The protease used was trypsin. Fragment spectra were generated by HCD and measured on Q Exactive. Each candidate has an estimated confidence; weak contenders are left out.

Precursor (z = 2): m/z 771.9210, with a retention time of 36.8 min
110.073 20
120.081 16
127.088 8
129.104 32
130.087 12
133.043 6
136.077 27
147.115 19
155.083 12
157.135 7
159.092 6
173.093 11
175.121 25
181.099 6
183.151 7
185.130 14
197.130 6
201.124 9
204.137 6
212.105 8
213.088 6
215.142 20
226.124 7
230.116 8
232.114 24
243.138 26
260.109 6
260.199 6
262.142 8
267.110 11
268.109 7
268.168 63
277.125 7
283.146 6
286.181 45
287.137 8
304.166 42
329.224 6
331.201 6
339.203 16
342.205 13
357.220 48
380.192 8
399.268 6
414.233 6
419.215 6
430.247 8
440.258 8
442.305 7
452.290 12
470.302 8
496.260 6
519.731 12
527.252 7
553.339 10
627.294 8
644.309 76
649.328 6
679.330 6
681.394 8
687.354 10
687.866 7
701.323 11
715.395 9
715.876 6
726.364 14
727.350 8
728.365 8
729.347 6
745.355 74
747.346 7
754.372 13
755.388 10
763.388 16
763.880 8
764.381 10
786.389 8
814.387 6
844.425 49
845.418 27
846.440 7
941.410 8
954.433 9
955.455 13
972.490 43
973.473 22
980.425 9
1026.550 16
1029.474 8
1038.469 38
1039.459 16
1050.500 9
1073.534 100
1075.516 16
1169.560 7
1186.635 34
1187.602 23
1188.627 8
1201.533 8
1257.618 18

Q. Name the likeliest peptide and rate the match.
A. ATLALTQVTPQDER
Posterior probability: 99%

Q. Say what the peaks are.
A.
  155.08 b2-H2O
  157.14 internal LA-CO
  173.09 b2
  175.12 y1
  185.13 internal LA
  197.13 internal TL-H2O
  201.12 internal VT
  212.11 internal TQ-H2O
  215.14 internal TL
  230.12 internal TQ
  268.17 b3-H2O
  286.18 b3
  287.14 y2-NH3
  304.17 y2
  329.22 a4
  339.20 b4-H2O
  357.22 b4
  399.27 internal TLAL
  442.31 a5
  452.29 b5-H2O
  470.30 b5
  553.34 b6-H2O
  644.31 y5
  681.39 b7-H2O
  727.35 y6-H2O
  745.36 y6
  844.43 y7
  955.46 y8-NH3
  972.49 y8
  1073.53 y9
  1186.64 y10

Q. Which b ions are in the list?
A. b2, b3, b4 and b5.

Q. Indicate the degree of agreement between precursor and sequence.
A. +14.6 ppm, based on a calculated m/z of 771.9097.

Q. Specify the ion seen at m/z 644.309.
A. m/z 644.309 is due to y5, that is, the last 5 residues (PQDER), charge 1+.

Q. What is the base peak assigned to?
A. Assignment for m/z 1073.534: y9, i.e. the last 9 residues (TQVTPQDER), charge 1+.